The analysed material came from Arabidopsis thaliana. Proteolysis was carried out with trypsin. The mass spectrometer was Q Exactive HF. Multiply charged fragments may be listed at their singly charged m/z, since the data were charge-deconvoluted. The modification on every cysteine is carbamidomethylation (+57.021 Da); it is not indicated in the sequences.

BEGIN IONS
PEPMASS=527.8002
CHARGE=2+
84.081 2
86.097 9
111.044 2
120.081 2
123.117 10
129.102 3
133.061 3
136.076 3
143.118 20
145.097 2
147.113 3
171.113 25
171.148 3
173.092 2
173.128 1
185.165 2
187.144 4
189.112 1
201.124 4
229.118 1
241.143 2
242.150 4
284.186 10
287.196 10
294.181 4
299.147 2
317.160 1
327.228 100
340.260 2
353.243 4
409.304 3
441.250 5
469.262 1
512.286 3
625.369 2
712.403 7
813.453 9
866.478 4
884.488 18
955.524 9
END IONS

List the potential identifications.
VAATSLAFFK
Confidence: near certain, 99%

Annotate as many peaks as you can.
84.081 is immonium K-NH3; 86.097 is immonium L/I; 120.081 is immonium F; 129.102 is y1-H2O; 143.118 is a2; 145.097 is AT-CO internal; 147.113 is y1; 171.113 is b2; 173.092 is AT internal; 173.128 is SL-CO internal; 201.124 is SL internal; 242.150 is b3; 294.181 is y2; 441.250 is y3; 469.262 is y9-H2O(2+); 512.286 is y4; 625.369 is y5; 712.403 is y6; 813.453 is y7; 866.478 is y8-H2O; 884.488 is y8; 955.524 is y9

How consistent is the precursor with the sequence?
By calculation the m/z is 527.8002, which means an error of 0.0 ppm.